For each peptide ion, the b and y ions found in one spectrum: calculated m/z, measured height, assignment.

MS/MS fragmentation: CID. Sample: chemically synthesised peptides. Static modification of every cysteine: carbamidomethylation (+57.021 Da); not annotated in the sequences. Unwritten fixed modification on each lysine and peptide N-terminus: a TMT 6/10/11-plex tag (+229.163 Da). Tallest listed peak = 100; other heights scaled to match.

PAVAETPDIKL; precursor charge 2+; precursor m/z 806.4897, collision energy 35
398.26 ... 39.0 b2;
489.36 ... 23.0 y2;
497.33 ... 46.0 b3;
568.37 ... 28.0 b4;
602.44 ... 100.0 y3;
697.41 ... 52.0 b5;
717.47 ... 4.0 y4;
740.94 ... 61.0 b10++;
798.46 ... 16.0 b6;
814.52 ... 34.0 y5;
915.57 ... 34.0 y6;
1010.54 ... 74.0 b8;
1044.61 ... 21.0 y7;
1115.65 ... 57.0 y8;
1123.62 ... 9.0 b9;
1214.72 ... 15.0 y9;
1285.76 ... 4.0 y10

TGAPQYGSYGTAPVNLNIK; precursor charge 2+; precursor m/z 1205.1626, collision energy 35
376.28 ... 16.0 y1;
388.24 ... 7.0 b2;
459.28 ... 32.0 b3;
489.36 ... 12.0 y2;
556.33 ... 1.0 b4;
603.40 ... 22.0 y3;
684.39 ... 19.0 b5;
716.49 ... 16.0 y4;
830.53 ... 27.0 y5;
847.45 ... 21.0 b6;
863.47 ... 3.0 y14++;
904.47 ... 13.0 b7;
929.60 ... 6.0 y6;
976.03 ... 12.0 y16++;
991.50 ... 19.0 b8;
1011.55 ... 1.0 y17++;
1026.65 ... 100.0 y7;
1040.06 ... 2.0 y18++;
1097.69 ... 30.0 y8;
1154.57 ... 28.0 b9;
1211.59 ... 4.0 b10;
1255.76 ... 33.0 y10;
1312.64 ... 28.0 b11;
1383.67 ... 65.0 b12;
1418.82 ... 19.0 y11;
1480.73 ... 2.0 b13;
1505.85 ... 15.0 y12;
1562.87 ... 33.0 y13;
1579.80 ... 19.0 b14;
1693.84 ... 9.0 b15;
1725.94 ... 14.0 y14;
1806.92 ... 12.0 b16;
1854.00 ... 2.0 y15;
1920.97 ... 8.0 b17;
1951.05 ... 36.0 y16

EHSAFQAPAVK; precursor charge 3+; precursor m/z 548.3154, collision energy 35
322.22 ... 52.0 y4++;
327.67 ... 1.0 b4++;
357.74 ... 9.0 y5++;
376.28 ... 18.0 y1;
401.21 ... 3.0 b5++;
421.77 ... 1.0 y6++;
465.24 ... 48.0 b6++;
475.34 ... 14.0 y2;
496.27 ... 3.0 b2;
500.76 ... 100.0 b7++;
584.80 ... 14.0 b9++;
634.34 ... 9.0 b10++;
642.87 ... 1.0 y10++;
643.43 ... 70.0 y4;
654.34 ... 3.0 b4;
714.47 ... 9.0 y5;
801.41 ... 3.0 b5;
929.47 ... 3.0 b6;
1000.50 ... 15.0 b7

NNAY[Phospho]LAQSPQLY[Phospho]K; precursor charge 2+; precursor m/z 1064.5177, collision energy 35
344.21 ... 3.0 b1;
376.28 ... 15.0 y1;
458.26 ... 9.0 b2;
529.29 ... 7.0 b3;
619.31 ... 14.0 y2;
732.39 ... 11.0 y3;
772.32 ... 21.0 b4;
800.37 ... 2.0 y10++;
835.89 ... 2.0 y11++;
860.45 ... 4.0 y4;
885.41 ... 26.0 b5;
892.91 ... 1.0 y12++;
956.44 ... 33.0 b6;
957.50 ... 100.0 y5;
1044.53 ... 40.0 y6;
1084.50 ... 36.0 b7;
1171.53 ... 13.0 b8;
1172.59 ... 7.0 y7;
1243.63 ... 25.0 y8;
1268.59 ... 3.0 b9;
1356.71 ... 15.0 y9;
1396.65 ... 5.0 b10;
1509.73 ... 6.0 b11;
1599.74 ... 4.0 y10;
1670.78 ... 4.0 y11;
1752.76 ... 6.0 b12;
1784.82 ... 2.0 y12

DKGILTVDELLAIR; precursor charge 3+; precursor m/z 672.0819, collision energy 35
288.20 ... 2.0 y2;
345.20 ... 14.0 b1;
351.73 ... 6.0 b2++;
357.73 ... 2.0 y6++;
359.24 ... 5.0 y3;
380.24 ... 18.0 b3++;
436.78 ... 42.0 b4++;
472.32 ... 8.0 y4;
493.33 ... 43.0 b5++;
515.30 ... 4.0 y9++;
543.85 ... 35.0 b6++;
571.84 ... 6.0 y10++;
585.41 ... 20.0 y5;
593.38 ... 18.0 b7++;
628.38 ... 5.0 y11++;
650.90 ... 66.0 b8++;
656.90 ... 7.0 y12++;
702.46 ... 3.0 b2;
714.45 ... 42.0 y6;
715.42 ... 100.0 b9++;
759.48 ... 3.0 b3;
771.96 ... 68.0 b10++;
828.50 ... 35.0 b11++;
829.48 ... 35.0 y7;
835.52 ... 37.0 y13++;
864.02 ... 33.0 b12++;
872.56 ... 7.0 b4;
920.56 ... 16.0 b13++;
928.55 ... 66.0 y8;
985.64 ... 5.0 b5;
1029.59 ... 24.0 y9;
1086.69 ... 1.0 b6;
1142.68 ... 15.0 y10;
1185.76 ... 4.0 b7;
1255.76 ... 1.0 y11;
1312.78 ... 3.0 y12

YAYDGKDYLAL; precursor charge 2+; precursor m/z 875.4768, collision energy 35
393.23 ... 7.0 b1;
464.27 ... 6.0 b2;
578.82 ... 5.0 b6++;
627.33 ... 6.0 b3;
636.34 ... 100.0 b7++;
717.87 ... 34.0 b8++;
742.36 ... 57.0 b4;
774.41 ... 75.0 b9++;
799.38 ... 1.0 b5;
809.93 ... 45.0 b10++;
1008.59 ... 46.0 y7;
1123.62 ... 5.0 y8;
1156.64 ... 1.0 b6;
1271.67 ... 1.0 b7;
1286.68 ... 5.0 y9;
1357.72 ... 8.0 y10